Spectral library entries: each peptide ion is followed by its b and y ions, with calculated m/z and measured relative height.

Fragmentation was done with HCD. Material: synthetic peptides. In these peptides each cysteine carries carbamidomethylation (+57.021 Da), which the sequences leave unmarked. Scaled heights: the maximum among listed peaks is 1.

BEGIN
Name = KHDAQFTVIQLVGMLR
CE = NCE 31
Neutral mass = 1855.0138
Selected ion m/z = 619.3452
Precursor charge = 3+
175.119, 0.189 y1;
288.203, 0.087 y2;
414.704, 0.075 b7^2+;
464.238, 0.247 b8^2+;
476.265, 0.793 y4;
520.780, 0.119 b9^2+;
575.333, 1.000 y5;
584.809, 0.397 b10^2+;
641.351, 0.216 b11^2+;
688.417, 0.735 y6;
816.476, 0.841 y7;
828.400, 0.086 b7;
864.467, 0.076 y15^2+;
927.468, 0.624 b8;
929.560, 0.441 y8;
1040.552, 0.235 b9
END

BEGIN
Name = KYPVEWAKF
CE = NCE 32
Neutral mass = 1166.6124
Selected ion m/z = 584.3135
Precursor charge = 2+
166.086, 0.259 y1;
292.166, 0.262 b2;
294.181, 0.263 y2;
365.218, 0.142 y3;
438.734, 0.234 y7^2+;
551.298, 0.180 y4;
680.340, 0.131 y5;
779.409, 0.101 y6;
803.409, 0.062 b6;
874.446, 0.290 b7;
876.461, 1.000 y7;
1039.525, 0.170 y8
END

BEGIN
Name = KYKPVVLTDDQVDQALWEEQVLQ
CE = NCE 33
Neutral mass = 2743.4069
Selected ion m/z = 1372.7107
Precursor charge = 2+
147.076, 0.787 y1;
260.160, 1.000 y2;
292.166, 0.667 b2;
359.229, 0.244 y3;
420.261, 0.854 b3;
487.287, 0.359 y4;
616.382, 0.465 b5;
715.450, 0.805 b6;
745.373, 0.096 y6;
751.398, 0.029 b13^2+;
815.428, 0.091 b14^2+;
828.534, 0.634 b7;
850.946, 0.527 b15^2+;
907.488, 0.697 b16^2+;
929.582, 0.226 b8;
931.452, 0.265 y7;
1000.528, 0.380 b17^2+;
1044.609, 0.323 b9;
1065.049, 0.374 b18^2+;
1115.573, 0.077 y9;
1129.571, 0.450 b19^2+;
1159.636, 0.278 b10;
1193.600, 0.577 b20^2+;
1243.134, 0.482 b21^2+;
1243.632, 0.903 y10;
1287.694, 0.135 b11;
1299.676, 0.262 b22^2+;
1386.763, 0.156 b12;
1501.790, 0.064 b13
END

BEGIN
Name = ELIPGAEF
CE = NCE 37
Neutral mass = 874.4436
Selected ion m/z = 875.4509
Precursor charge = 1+
166.086, 0.160 y1;
243.134, 0.446 b2;
295.129, 0.133 y2;
356.218, 0.017 b3;
366.166, 0.055 y3;
423.187, 0.062 y4;
520.240, 1.000 y5;
633.324, 0.027 y6
END

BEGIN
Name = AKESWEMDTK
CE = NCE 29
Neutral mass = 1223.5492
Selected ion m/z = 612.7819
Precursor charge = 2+
147.113, 0.100 y1;
200.139, 0.392 b2;
248.160, 0.668 y2;
329.182, 0.194 b3;
363.187, 0.095 y3;
416.214, 0.051 b4;
494.228, 0.143 y4;
577.263, 0.236 y9^2+;
602.293, 0.035 b5;
623.271, 0.154 y5;
731.336, 0.044 b6;
809.350, 0.169 y6;
862.376, 0.035 b7;
896.382, 0.529 y7;
977.403, 0.366 b8;
1025.424, 1.000 y8;
1078.451, 0.038 b9
END

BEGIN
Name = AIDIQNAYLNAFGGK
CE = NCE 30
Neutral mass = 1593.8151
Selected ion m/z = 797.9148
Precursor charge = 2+
147.113, 0.208 y1;
185.128, 0.191 b2;
204.134, 0.047 y2;
261.156, 0.278 y3;
300.155, 1.000 b3;
408.224, 0.217 y4;
413.239, 0.138 b4;
479.261, 0.118 y5;
593.304, 0.346 y6;
706.388, 0.419 y7;
726.378, 0.043 b7;
869.452, 0.604 y8;
940.489, 0.312 y9;
1054.532, 0.640 y10;
1182.590, 0.442 y11;
1295.674, 0.059 y12;
1410.701, 0.196 y13
END

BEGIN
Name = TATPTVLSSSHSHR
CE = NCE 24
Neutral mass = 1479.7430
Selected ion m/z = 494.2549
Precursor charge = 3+
173.092, 0.272 b2;
175.119, 0.018 y1;
200.109, 0.002 y3^2+;
268.638, 0.008 y4^2+;
274.140, 0.124 b3;
312.154, 0.006 y5^2+;
312.178, 0.012 y2;
355.670, 0.005 y6^2+;
371.193, 0.003 b4;
399.186, 0.017 y7^2+;
399.210, 0.018 y3;
455.728, 0.055 y8^2+;
505.262, 0.055 y9^2+;
536.269, 0.017 y4;
555.786, 0.106 y10^2+;
604.313, 1.000 y11^2+;
623.301, 0.012 y5;
653.823, 0.002 b13^2+;
654.836, 0.626 y12^2+;
690.355, 0.061 y13^2+;
710.333, 0.022 y6;
797.365, 0.050 y7;
910.449, 0.042 y8;
1009.517, 0.011 y9;
1110.565, 0.007 y10
END

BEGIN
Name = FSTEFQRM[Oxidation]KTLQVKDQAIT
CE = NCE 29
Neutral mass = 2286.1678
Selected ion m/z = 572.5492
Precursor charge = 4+
120.066, 1.000 y1;
233.150, 0.138 y2;
235.108, 0.249 b2;
586.282, 0.026 b9^2+;
619.317, 0.088 b15^3+;
636.806, 0.032 b10^2+;
662.003, 0.042 b16^3+;
675.367, 0.034 y6;
685.030, 0.167 y17^3+;
685.682, 0.316 b17^3+;
693.348, 0.092 b11^2+;
696.382, 0.050 y12^2+;
714.040, 0.527 y18^3+;
723.377, 0.074 b18^3+;
757.377, 0.125 b12^2+;
774.432, 0.048 y13^2+;
774.436, 0.048 y7;
806.911, 0.174 b13^2+;
870.959, 0.120 b14^2+;
911.996, 0.049 y15^2+;
928.472, 0.084 b15^2+;
992.501, 0.033 b16^2+;
1028.020, 0.114 b17^2+
END

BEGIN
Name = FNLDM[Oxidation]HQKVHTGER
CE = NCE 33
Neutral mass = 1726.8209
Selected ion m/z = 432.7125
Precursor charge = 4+
175.119, 0.245 y1;
231.619, 0.031 y4^2+;
262.119, 0.244 b2;
300.148, 0.376 y5^2+;
304.162, 0.028 y2;
344.164, 0.026 b8^3+;
349.683, 0.073 y6^2+;
361.183, 0.357 y3;
364.528, 0.144 y9^3+;
375.203, 0.024 b3;
377.187, 0.039 b9^3+;
413.540, 0.204 y10^3+;
413.730, 0.112 y7^2+;
451.882, 0.195 y11^3+;
462.231, 1.000 y4;
475.563, 0.009 b12^3+;
477.759, 0.139 y8^2+;
489.577, 0.333 y12^3+;
527.591, 0.107 y13^3+;
546.289, 0.431 y9^2+;
565.277, 0.019 b9^2+;
599.290, 0.659 y5;
619.807, 0.132 y10^2+;
677.320, 0.207 y11^2+;
684.330, 0.008 b11^2+;
698.358, 0.255 y6;
733.862, 0.016 y12^2+;
826.453, 0.176 y7;
954.512, 0.110 y8;
1091.570, 0.008 y9
END

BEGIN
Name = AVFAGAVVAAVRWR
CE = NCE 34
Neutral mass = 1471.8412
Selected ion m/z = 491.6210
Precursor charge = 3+
171.113, 0.146 b2;
175.119, 0.116 y1;
318.181, 0.065 b3;
361.198, 0.030 y2;
379.725, 0.025 y6^2+;
389.218, 0.009 b4;
429.259, 0.046 y7^2+;
446.240, 0.014 b5;
478.793, 0.075 y8^2+;
514.312, 0.077 y9^2+;
517.299, 0.014 y3;
542.822, 0.628 y10^2+;
578.341, 0.542 y11^2+;
616.368, 0.020 y4;
651.875, 1.000 y12^2+;
687.405, 0.017 y5;
701.409, 0.029 y13^2+;
758.442, 0.044 y6;
857.510, 0.034 y7;
956.579, 0.015 y8
END